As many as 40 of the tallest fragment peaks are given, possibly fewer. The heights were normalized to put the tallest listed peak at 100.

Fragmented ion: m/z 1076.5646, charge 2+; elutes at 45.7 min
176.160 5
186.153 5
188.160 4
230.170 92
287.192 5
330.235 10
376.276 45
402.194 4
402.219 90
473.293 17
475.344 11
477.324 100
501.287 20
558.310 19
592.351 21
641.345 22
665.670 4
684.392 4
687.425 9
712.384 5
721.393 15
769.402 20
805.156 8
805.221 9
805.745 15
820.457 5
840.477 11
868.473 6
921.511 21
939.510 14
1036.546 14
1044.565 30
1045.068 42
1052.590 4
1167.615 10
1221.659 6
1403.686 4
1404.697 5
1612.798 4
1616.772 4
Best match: [TMT6plex]-GDVGM[Oxidation]AGVAIDTVEDTK[TMT6plex]
How sure: 99%
Competing matches: none in contention
Modifications: a TMT 6/10/11-plex tag on the N-terminus, oxidation on M5 and a TMT 6/10/11-plex tag on K17
Elemental formula: C85[13C]8H156N20[15N]2O33S
Mass error: +0.5 ppm
Intensity explained: 84%
Bonds covered: 11 of 16
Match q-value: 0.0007
From protein: Methylmalonyl-CoA mutase, mitochondrial (Mmut, P16332)
Location: 153-169
Organism: Mus musculus
Stretches of unproven order: M5-I10
Fragment annotation:
y1 376.276
y2 477.324
y3 592.351
y4 721.393
y5 820.457
y6 921.511
y7 1036.546
b1 287.192
b2 402.219
b3 501.287
b4 558.310
b5-CH4SO 641.345
b6-CH4SO 712.384
b7-CH4SO 769.402
b8-CH4SO 868.473
b9-CH4SO 939.510
b10-CH4SO 1052.590
b11-CH4SO 1167.615
a3 473.293
prec-CH4SO 2+ 1044.565
cleaved tag 230.170
prec-CH4SO 2+ isotope 1045.068

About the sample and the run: The sample was sourced from Mus musculus. Recorded for this sample: strain: C57BL/6 background; material: tibialis anterior muscle; health: mixed: healthy and Duchenne muscular dystrophy models; time: 80 weeks of age; multiplexed genotypes: wild type, mdx, mdx52 (3 mice each); fraction: IEF fraction 07. Proteins were proteolysed with trypsin. Instrument = Q Exactive; fragmentation = HCD.